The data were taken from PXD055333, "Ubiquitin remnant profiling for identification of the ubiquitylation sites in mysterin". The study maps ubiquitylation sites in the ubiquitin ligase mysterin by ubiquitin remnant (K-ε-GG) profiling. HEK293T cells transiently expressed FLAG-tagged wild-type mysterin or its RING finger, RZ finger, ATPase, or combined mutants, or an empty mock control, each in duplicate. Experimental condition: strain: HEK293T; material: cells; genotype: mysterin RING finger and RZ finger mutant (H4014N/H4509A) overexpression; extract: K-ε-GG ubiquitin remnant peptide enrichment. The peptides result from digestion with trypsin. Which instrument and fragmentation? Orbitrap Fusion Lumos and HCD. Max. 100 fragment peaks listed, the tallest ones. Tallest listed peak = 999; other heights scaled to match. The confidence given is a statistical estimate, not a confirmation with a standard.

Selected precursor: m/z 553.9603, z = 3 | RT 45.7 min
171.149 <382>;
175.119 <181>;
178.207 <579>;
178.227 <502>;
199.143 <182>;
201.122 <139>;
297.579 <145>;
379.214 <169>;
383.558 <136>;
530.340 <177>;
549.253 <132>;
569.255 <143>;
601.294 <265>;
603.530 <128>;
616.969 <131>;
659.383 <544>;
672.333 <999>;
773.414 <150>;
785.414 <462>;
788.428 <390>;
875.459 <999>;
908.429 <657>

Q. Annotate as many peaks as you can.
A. y1 = 175.119; y3 = 530.340; y4 = 659.383; y5 = 788.428; y6 = 875.459; b5 = 601.294; b6 = 672.333; b7 = 785.414; a2 = 201.122

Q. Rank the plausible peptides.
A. IDRTDAISEEK[GG]LR
Reliability: 99%